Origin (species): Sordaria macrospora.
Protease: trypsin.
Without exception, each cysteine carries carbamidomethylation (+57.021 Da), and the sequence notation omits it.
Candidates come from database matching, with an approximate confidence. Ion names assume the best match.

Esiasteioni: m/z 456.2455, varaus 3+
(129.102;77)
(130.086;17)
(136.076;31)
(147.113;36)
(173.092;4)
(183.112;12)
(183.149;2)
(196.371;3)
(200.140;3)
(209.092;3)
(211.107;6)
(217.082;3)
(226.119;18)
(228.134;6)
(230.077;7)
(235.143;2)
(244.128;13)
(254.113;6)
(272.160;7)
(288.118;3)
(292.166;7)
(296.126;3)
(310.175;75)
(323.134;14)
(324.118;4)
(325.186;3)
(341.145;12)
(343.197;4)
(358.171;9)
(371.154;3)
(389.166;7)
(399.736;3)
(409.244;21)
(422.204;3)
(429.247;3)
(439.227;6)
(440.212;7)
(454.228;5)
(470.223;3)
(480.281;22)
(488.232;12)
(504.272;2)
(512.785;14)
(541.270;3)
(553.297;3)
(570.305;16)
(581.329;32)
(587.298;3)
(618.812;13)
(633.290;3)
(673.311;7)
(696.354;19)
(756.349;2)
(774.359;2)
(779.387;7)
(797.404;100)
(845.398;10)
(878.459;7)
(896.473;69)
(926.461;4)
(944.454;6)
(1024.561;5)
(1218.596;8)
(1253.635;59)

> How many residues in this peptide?
Its length is 12 residues.

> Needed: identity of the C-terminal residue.
K, lysine.

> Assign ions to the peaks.
y(1) +K 147.113
y(2) +Y 310.175
y(3) +V 409.244
y(4) +A 480.281
y(5) +T 581.329
y(6) +D 696.354
y(7) +T 797.404
y(8) +V 896.473
y(9) +K 1024.561
y(9)^2 512.785
y(10)^2 +D 570.305
y(11) +N 1253.635
b(2) +IN 228.134
y(1)-18 129.102
y(1)-17 130.086
y(2)-18 292.166
y(7)-18 779.387
y(8)-18 878.459
y(9)-17^2 504.272
y(11)-17^2 618.812
b(2)-17 211.107
b(4)-17 454.228
b(5)-17 553.297
a(2) 200.140
int TA 173.092
int TD 217.082
int ND 230.077
int DK 244.128
int TAV 272.160
int DTA 288.118
int DKV 343.197
int NDK 358.171
int TDTA 389.166
Imm-Y 136.076

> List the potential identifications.
INDKVTDTAVYK (99%)

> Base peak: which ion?
m/z 797.404 = y(7); the last 7 residues (TDTAVYK), charge 1+.

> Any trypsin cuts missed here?
1 skipped, after K4.

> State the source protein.
AA1-like domain-containing protein (SMACR_05956, A0A8S8ZQR0), residues 144 to 155.